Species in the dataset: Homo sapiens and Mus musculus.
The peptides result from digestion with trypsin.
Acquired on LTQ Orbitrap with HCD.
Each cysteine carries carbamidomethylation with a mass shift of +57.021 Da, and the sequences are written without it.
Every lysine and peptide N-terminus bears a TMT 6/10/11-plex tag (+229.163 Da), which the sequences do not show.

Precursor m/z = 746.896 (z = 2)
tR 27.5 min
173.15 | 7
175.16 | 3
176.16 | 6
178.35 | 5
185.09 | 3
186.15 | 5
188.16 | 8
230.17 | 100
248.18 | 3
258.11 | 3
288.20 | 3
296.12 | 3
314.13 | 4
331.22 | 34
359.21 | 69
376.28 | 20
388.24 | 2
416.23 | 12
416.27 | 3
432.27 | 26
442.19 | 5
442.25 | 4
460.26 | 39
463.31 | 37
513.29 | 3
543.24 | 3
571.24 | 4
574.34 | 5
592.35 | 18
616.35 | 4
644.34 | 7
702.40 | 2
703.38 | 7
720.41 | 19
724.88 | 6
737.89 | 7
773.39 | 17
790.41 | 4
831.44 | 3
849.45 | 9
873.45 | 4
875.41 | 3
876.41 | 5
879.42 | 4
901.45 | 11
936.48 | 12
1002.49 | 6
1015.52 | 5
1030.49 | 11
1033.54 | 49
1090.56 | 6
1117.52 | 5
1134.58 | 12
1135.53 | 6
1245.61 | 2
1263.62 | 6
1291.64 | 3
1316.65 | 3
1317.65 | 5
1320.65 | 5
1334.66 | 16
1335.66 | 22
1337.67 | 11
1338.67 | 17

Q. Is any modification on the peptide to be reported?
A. Nope.

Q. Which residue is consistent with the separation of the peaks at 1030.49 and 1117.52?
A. Measured gap 87.03 versus residue mass 87.03: a match to serine (S).

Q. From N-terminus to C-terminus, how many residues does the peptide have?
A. The peptide has 9 residues.

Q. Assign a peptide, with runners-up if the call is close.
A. {"ETPSEQESK": "99%"}

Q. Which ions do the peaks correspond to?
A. internal PS 185.09, intact tag 230.17, internal EQ 258.11, internal PSE-H2O 296.12, internal PSE 314.13, a1 331.22, b1 359.21, y1 376.28, a2 432.27, internal PSEQ 442.19, b2-H2O 442.25, b2 460.26, y2 463.31, internal PSEQE 571.24, y3-H2O 574.34, y3 592.35, a4 616.35, b4 644.34, y4-H2O 702.40, y4-NH3 703.38, y4 720.41, prec-H2O²⁺ 737.89, b5 773.39, y5-H2O 831.44, y5 849.45, a6 873.45, b6 901.45, y6 936.48, a7 1002.49, y7-H2O 1015.52, b7 1030.49, y7 1033.54, b8 1117.52, y8 1134.58

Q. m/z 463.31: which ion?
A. It is y2 at m/z 463.31: the last 2 residues (SK), charge 1+.